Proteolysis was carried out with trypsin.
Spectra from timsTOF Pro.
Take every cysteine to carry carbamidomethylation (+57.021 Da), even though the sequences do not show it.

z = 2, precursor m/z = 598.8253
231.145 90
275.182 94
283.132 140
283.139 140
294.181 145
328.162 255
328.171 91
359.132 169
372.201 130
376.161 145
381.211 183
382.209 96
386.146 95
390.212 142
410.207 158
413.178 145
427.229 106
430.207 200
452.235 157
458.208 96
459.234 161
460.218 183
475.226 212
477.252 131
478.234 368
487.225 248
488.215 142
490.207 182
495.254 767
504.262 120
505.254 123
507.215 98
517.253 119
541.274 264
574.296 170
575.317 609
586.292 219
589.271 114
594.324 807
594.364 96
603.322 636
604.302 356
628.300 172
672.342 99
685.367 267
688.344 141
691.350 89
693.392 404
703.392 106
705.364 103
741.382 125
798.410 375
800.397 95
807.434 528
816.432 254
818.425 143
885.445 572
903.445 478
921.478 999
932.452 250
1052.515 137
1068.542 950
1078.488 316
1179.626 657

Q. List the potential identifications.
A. KFNNVVNSFK (prob. 99%)

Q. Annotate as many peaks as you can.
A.
y8	921.478
y9	1068.542
y5	594.324
y4	495.254
b5	603.322
b8-18	885.445
y7	807.434
y6	693.392
y4-17	478.234
b6-17	685.367
internal NNV	328.162
b7	816.432
b4-17	487.225
b5-17	586.292
internal FNNV	475.226
y3	381.211
b8(2+)	452.235
y2	294.181
internal FNN	376.161
b3	390.212
b3-18	372.201
b4	504.262
b9-17(2+)	517.253
internal NNVV	427.229

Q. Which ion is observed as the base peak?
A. That's y8 at m/z 921.478, in other words the last 8 residues (NNVVNSFK), charge 1+.

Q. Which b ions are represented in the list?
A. b3, b4, b5, b7 and b8.